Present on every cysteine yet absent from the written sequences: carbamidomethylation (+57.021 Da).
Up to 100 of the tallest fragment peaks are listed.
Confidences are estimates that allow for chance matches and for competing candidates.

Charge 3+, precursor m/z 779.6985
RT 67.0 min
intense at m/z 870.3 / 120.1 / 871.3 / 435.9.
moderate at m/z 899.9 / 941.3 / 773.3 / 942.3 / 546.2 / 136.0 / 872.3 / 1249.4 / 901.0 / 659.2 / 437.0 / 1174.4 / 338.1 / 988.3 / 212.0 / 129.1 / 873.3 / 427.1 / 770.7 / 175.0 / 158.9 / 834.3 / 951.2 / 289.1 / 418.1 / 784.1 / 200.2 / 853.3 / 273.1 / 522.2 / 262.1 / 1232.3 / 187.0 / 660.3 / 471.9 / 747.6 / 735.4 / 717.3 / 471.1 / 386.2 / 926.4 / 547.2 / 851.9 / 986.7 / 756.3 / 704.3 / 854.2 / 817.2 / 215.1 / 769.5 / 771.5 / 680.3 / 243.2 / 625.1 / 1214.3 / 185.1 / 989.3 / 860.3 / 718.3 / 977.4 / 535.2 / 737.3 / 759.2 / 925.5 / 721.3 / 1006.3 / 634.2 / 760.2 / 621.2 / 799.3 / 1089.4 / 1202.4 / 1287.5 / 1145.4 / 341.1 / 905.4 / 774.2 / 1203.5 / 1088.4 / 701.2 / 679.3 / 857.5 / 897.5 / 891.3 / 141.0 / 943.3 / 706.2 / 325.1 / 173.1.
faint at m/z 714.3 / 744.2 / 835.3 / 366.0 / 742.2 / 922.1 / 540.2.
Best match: YGIDATNVGDEGGFAPNIQENR, high
Formula: C99H149N29O37
Theoretical neutral mass: 2336.0669 Da
Explained intensity: 52%
Backbone bonds with an ion: 16 of 21
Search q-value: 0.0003
Stretches of unproven order: Y1-T6
Peaks accounted for:
mz,ion
175.0,y(1)
289.1,y(2)
418.1,y(3)
546.2,y(4)
659.2,y(5)
773.3,y(6)
870.3,y(7)
435.9,y(7)²⁺
941.3,y(8)
471.1,y(8)²⁺
1088.4,y(9)
1145.4,y(10)
1202.4,y(11)
621.2,b(6)
735.4,b(7)
834.3,b(8)
891.3,b(9)
1006.3,b(10)
1249.4,b(13)
625.1,b(13)²⁺
853.3,y(7)-NH3
717.3,b(7)-H2O
817.2,b(8)-NH3
988.3,b(10)-H2O
1174.4,b(12)-H2O
1232.3,b(13)-NH3
120.1,imm F
136.0,imm Y
547.2,y(4) isotope
774.2,y(6) isotope
835.3,b(8) isotope
871.3,y(7) isotope
942.3,y(8) isotope

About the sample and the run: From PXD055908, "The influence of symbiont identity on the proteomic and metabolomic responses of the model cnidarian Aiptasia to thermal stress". Sample origin: Exaiptasia diaphana. Conditions of this sample: material: host tissue fraction (symbionts removed). The digestion used trypsin. Instrument: Orbitrap Fusion Lumos (fragmentation by HCD). Fragment m/z values are accurate only to about 0.5.